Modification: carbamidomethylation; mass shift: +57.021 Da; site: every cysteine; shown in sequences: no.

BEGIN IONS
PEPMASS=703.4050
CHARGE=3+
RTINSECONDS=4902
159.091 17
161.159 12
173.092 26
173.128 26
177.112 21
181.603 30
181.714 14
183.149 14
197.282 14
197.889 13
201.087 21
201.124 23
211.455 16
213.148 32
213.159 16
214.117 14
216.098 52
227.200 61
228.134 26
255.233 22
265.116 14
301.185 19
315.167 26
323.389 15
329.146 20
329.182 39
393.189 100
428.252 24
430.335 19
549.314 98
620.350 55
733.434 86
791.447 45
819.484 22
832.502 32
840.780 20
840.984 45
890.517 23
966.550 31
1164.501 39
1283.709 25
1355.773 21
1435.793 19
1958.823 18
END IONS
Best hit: SGAIVVGGLAGFIFAARGGFIK
Estimated probability: 0.90
Chemical formula: C100H158N26O24; Calculated monoisotopic mass: 2107.1942 Da; Intensity explained: 26%; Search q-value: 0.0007; Observed mass: 2107.193 Da; Order not fixed by the main ion series: S1-A3, G7-I13, A15-K22
Fragment annotation: y(8) (819.484), y(9) (966.550), y(16) 2+ (791.447), y(17) 2+ (840.984), y(18) 2+ (890.517), b(3) (216.098), b(4) (329.182), b(5) (428.252), a(4) (301.185), int. VGG (214.117), int. GGL (228.134)

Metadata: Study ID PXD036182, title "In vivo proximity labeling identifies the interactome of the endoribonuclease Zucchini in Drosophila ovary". Derived from Drosophila melanogaster. Recorded for this sample: material: ovary; extract: streptavidin-enriched biotinylated peptides. Protein digestion was performed with trypsin. Data were collected with HCD fragmentation on Orbitrap Eclipse.